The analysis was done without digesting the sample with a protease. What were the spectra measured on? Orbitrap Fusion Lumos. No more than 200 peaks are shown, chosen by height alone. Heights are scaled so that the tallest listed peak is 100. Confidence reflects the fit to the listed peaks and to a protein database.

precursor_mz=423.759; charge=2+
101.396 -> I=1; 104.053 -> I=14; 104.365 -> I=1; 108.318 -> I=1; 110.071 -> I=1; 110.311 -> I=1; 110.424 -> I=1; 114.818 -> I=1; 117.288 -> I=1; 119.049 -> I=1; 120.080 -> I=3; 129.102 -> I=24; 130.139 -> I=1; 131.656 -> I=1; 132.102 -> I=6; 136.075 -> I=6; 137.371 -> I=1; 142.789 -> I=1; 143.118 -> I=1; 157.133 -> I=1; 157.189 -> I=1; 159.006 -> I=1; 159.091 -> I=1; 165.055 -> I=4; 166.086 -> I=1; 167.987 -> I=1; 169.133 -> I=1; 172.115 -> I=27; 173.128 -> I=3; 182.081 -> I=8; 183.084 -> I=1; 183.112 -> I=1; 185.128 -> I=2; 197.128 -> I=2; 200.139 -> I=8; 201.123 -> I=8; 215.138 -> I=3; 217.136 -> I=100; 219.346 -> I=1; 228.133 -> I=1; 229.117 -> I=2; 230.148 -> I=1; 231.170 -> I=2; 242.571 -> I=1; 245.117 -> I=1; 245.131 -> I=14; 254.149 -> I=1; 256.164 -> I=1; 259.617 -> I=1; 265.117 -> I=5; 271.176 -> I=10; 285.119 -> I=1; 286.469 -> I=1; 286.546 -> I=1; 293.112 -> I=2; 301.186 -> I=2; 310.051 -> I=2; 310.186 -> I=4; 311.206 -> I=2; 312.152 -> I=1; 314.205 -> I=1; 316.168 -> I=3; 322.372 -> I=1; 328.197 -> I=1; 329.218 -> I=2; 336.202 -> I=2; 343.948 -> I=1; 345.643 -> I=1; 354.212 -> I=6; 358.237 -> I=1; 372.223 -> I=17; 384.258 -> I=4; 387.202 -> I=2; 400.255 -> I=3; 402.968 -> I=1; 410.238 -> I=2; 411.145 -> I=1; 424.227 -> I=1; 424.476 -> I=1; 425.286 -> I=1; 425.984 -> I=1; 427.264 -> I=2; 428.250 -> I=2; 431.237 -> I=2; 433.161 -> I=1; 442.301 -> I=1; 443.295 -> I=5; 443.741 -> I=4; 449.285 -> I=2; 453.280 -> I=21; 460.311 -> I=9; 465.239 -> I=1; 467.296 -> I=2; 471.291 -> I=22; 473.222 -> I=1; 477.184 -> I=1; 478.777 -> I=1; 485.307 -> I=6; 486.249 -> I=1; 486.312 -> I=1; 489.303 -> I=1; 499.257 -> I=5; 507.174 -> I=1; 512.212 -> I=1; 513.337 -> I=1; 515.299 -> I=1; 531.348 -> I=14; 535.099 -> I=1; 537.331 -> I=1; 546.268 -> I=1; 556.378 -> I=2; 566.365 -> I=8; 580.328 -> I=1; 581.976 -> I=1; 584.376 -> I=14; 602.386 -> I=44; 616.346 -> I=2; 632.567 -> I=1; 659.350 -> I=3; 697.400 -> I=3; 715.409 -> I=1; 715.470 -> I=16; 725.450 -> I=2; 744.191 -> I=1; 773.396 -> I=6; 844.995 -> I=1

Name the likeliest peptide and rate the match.
MLAAKTVL (confidence 99%)

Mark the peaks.
| m/z | ion |
|---|---|
| 132.10 | y1 |
| 231.17 | y2 |
| 460.31 | y4 |
| 531.35 | y5 |
| 602.39 | y6 |
| 715.47 | y7 |
| 358.24 | y7²⁺ |
| 245.13 | b2 |
| 316.17 | b3 |
| 387.20 | b4 |
| 515.30 | b5 |
| 616.35 | b6 |
| 715.41 | b7 |
| 314.21 | y3-H2O |
| 442.30 | y4-H2O |
| 513.34 | y5-H2O |
| 584.38 | y6-H2O |
| 697.40 | b7-H2O |
| 217.14 | a2 |
| 157.13 | int. LA-CO |
| 173.13 | int. TV-CO |
| 183.11 | int. TV-H2O |
| 185.13 | int. LA |
| 200.14 | int. AK |
| 201.12 | int. TV |
| 230.15 | int. KT |
| 256.16 | int. LAA |
| 271.18 | int. AAK |
| 301.19 | int. AKT |
| 311.21 | int. KTV-H2O |
| 329.22 | int. KTV |
| 372.22 | int. AAKT |
| 384.26 | int. LAAK |
| 400.26 | int. AKTV |
| 104.05 | M immonium |

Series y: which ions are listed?
y1, y2, y4, y5, y6 and y7.